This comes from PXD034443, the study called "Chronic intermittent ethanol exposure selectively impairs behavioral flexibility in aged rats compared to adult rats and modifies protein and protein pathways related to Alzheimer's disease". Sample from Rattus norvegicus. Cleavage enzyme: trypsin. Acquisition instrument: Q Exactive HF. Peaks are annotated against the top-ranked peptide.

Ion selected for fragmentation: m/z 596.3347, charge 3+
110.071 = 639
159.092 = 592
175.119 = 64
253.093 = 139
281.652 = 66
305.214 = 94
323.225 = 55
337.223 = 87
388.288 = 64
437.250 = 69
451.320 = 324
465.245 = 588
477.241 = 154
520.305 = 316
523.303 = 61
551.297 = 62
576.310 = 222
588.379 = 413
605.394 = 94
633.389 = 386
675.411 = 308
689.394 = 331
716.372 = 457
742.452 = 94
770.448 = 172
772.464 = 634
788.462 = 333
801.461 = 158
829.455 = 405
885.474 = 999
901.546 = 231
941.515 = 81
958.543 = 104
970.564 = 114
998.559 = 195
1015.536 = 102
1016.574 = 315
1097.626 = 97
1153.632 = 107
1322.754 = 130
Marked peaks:
451.320: y1
588.379: y2
675.411: y3
772.464: y4
958.543: y5
1322.754: y9
465.245: b1
716.372: b4
829.455: b5
1015.536: b6
941.515: y5-17
437.250: a1
801.461: a5
551.297: internal PPGIW
110.071: imm. H
159.092: imm. W
305.214: tag ion
Ranked matches:
1. (tmtpro)-C(cam)PPGIWPSHK(tmtpro) (0.99)
PTMs: a TMTpro tag on the N-terminus, carbamidomethylation on C1 and a TMTpro tag on K10
Molecular formula: C70[13C]14H129N17[15N]4O19S
Monoisotopic mass: 1785.9845 Da
Error: -1.3 ppm
Explained intensity: 52%
Backbone bonds with an ion: 7 of 9
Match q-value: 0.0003
Species: Rattus norvegicus